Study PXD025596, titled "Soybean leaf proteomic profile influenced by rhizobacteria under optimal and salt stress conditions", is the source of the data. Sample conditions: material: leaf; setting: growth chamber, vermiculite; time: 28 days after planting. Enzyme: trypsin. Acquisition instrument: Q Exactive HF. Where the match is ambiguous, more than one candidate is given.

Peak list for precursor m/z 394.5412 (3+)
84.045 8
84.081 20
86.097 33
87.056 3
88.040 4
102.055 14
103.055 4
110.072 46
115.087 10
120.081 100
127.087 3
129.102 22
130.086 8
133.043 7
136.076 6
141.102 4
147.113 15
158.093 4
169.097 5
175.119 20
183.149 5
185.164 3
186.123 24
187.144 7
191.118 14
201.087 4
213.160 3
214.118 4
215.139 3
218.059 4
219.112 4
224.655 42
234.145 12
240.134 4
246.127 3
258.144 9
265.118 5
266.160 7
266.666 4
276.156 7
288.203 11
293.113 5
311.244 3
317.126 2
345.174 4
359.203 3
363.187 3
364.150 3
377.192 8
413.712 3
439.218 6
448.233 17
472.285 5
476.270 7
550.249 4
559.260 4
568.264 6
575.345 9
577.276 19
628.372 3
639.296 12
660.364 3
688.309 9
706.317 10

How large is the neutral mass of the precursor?
M = (m/z − 1.00728) × 3 = 1180.602 Da.

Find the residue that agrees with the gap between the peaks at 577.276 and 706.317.
The spacing of 129.041 matches glutamate (E), whose residue mass is 129.043.

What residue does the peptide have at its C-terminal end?
Arginine (R).

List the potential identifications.
HKPIEEC(+57.02)IR, probability 99%

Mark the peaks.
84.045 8 Imm-E-H2O
84.081 20 Imm-K-NH3
86.097 33 Imm-L/I
87.056 3 ?
88.040 4 ?
102.055 14 Imm-E
103.055 4 ?
110.072 46 Imm-H
115.087 10 ?
120.081 100 ?
127.087 3 ?
129.102 22 ?
130.086 8 ?
133.043 7 Imm-C(cam)
136.076 6 ?
141.102 4 ?
147.113 15 ?
158.093 4 y1-NH3
169.097 5 ?
175.119 20 y1
183.149 5 ?
185.164 3 ?
186.123 24 ?
187.144 7 ?
191.118 14 ?
201.087 4 ?
213.160 3 ?
214.118 4 ?
215.139 3 ?
218.059 4 ?
219.112 4 ?
224.655 42 ?
234.145 12 ?
240.134 4 ?
246.127 3 ?
258.144 9 ?
265.118 5 ?
266.160 7 b2
266.666 4 ?
276.156 7 ?
288.203 11 y2
293.113 5 ?
311.244 3 ?
317.126 2 ?
345.174 4 ?
359.203 3 ?
363.187 3 ?
364.150 3 ?
377.192 8 ?
413.712 3 ?
439.218 6 ?
448.233 17 y3
472.285 5 ?
476.270 7 ?
550.249 4 ?
559.260 4 y4-H2O
568.264 6 ?
575.345 9 ?
577.276 19 y4
628.372 3 ?
639.296 12 ?
660.364 3 ?
688.309 9 y5-H2O
706.317 10 y5

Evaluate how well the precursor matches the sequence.
The m/z calculates to 394.5414, so the error is -0.4 ppm.

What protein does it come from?
Adenosine kinase (GLYMA_13G144800, I1LZ92), residues 309 to 317; it is shared, with other genes numbering 1.